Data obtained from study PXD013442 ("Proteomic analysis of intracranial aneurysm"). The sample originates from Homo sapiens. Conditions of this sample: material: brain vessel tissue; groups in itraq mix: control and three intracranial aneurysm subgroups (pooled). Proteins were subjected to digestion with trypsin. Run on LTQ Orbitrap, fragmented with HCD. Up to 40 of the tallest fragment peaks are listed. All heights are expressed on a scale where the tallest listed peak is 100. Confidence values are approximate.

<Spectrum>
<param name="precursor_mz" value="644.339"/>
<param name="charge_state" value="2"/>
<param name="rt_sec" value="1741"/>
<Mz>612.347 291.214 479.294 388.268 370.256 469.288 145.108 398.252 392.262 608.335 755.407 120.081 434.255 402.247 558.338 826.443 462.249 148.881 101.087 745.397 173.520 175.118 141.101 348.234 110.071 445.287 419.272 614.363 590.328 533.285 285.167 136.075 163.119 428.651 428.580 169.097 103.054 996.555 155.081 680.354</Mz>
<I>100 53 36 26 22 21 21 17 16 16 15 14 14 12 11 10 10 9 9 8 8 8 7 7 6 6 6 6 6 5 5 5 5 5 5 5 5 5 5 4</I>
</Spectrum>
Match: (itraq4)-M(ox)GLAFESTK(itraq4)
Confidence in the match: fairly high, 90%
Modified residues: an iTRAQ 4-plex tag on the N-terminus, oxidation on M1 and an iTRAQ 4-plex tag on K9
Theoretical neutral mass: 1286.6784 Da
Source protein: Apolipoprotein B-100 (APOB, P04114)
Residues: 306-314
Protein's organism: Homo sapiens
Precursor neutral mass: 1286.663 Da
Peak annotations: 120.081 [Imm-F], 145.108 [intact tag], 285.167 [b2-CH4SO], 291.214 [y1], 392.262 [y2], 398.252 [b3-CH4SO], 434.255 [a3], 462.249 [b3], 469.288 [b4-CH4SO], 479.294 [y3], 533.285 [b4], 590.328 [y4-H2O], 608.335 [y4], 612.347 [precursor-CH4SO(2+)], 680.354 [b5], 745.397 [b6-CH4SO], 755.407 [y5], 826.443 [y6], 996.555 [y8]